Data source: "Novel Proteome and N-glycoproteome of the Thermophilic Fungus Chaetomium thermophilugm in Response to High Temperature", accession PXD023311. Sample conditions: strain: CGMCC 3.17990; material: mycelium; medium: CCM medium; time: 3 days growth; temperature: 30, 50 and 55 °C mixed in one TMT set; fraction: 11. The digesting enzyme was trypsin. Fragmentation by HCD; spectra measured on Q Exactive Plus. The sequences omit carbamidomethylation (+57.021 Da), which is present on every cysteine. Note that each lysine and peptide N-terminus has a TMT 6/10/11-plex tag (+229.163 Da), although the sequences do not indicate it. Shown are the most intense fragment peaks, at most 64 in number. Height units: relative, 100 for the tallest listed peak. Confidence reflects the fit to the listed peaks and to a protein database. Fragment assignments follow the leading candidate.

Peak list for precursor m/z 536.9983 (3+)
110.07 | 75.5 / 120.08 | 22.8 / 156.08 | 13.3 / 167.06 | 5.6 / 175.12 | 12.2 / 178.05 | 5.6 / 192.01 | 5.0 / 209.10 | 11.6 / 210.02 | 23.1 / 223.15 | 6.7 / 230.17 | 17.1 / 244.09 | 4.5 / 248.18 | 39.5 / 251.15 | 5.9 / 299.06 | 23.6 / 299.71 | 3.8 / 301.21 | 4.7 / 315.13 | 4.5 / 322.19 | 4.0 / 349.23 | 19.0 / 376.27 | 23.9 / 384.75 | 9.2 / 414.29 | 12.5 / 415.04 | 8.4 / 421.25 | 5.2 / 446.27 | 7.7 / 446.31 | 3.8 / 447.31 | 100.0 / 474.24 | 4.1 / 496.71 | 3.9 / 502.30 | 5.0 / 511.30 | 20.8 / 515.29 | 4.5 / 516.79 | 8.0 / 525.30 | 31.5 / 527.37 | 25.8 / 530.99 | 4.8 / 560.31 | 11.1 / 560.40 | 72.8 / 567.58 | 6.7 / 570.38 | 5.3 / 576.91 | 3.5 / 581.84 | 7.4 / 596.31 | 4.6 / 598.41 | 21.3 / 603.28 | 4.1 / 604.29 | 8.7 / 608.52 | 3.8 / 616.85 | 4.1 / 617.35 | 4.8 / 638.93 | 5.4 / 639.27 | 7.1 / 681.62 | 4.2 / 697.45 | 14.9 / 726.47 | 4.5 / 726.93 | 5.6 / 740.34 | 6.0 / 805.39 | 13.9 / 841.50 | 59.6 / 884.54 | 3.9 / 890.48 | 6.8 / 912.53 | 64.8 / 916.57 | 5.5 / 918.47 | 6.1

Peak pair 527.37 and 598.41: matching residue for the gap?
The separation is 71.04, consistent with alanine (A) at residue mass 71.04.

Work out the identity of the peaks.
376.27 -> y1, 447.31 -> y2, 560.40 -> y3, 697.45 -> y4, 349.23 -> y4 2+, 384.75 -> y5 2+, 301.21 -> b1, 414.29 -> b2, 527.37 -> b3, 598.41 -> b4, 726.47 -> b5, 841.50 -> b6, 912.53 -> b7, 525.30 -> b8 2+, 581.84 -> b9 2+, 617.35 -> b10 2+, 516.79 -> b8-NH3 2+, 884.54 -> a7, 530.99 -> p-H2O 3+, 209.10 -> AH internal, 223.15 -> HI-CO internal, 244.09 -> QD internal, 251.15 -> HI internal, 315.13 -> AQD internal, 322.19 -> AHI internal, 110.07 -> immonium H, 230.17 -> whole tag

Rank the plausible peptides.
AILAQDAHIAK
Est. probability: 99%

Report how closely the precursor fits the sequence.
The calculated m/z equals 536.9994; accordingly, the error equals -2.1 ppm.

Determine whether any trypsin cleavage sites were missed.
No site was missed.

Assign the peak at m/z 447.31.
m/z 447.31 corresponds to y2, i.e. the last 2 residues (AK), charge 1+.

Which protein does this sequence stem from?
SGF29 C-terminal domain-containing protein (CTHT_0040490, G0S9Z9, Chaetomium thermophilum), residues 49 to 59.